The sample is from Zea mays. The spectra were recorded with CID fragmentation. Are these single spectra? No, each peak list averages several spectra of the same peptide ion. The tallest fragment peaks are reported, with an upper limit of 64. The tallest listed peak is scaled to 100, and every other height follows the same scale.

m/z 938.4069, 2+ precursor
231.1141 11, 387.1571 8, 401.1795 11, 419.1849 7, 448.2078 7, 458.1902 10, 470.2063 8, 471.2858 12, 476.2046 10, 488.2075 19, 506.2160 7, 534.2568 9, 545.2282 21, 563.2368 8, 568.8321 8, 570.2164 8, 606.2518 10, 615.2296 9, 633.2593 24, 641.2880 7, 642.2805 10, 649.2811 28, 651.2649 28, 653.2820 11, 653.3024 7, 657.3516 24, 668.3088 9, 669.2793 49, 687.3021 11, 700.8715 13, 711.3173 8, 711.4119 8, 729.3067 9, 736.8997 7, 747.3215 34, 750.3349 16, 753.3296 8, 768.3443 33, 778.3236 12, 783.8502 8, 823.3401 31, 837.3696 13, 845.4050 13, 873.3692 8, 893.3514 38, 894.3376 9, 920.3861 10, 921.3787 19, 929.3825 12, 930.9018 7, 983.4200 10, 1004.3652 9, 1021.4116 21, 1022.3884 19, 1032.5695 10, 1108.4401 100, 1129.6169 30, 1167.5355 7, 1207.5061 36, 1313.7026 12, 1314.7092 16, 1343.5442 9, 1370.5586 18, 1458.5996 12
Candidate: MVSTSYVSQDEDNSWK
How sure: 0.99
Other possibilities: nothing close
PTMs: none; Calculated monoisotopic mass: 1874.7993 Da; Share of listed intensity explained: 53%
Fragment ions: 231.1141 is b2+, 401.1795 is b4-H2O+, 419.1849 is b4+, 488.2075 is b5-H2O+, 506.2160 is b5+, 534.2568 is y4+, 641.2880 is a6+, 649.2811 is y5+, 651.2649 is b6-H2O+, 669.2793 is b6+, 729.3067 is y12++, 750.3349 is b7-H2O+, 768.3443 is b7+, 778.3236 is y6+, 823.3401 is y14++, 837.3696 is b8-H2O+, 893.3514 is y7+, 929.3825 is p-H2O++, 983.4200 is b9+, 1004.3652 is y8-NH3+, 1021.4116 is y8+, 1108.4401 is y9+, 1207.5061 is y10+, 1370.5586 is y11+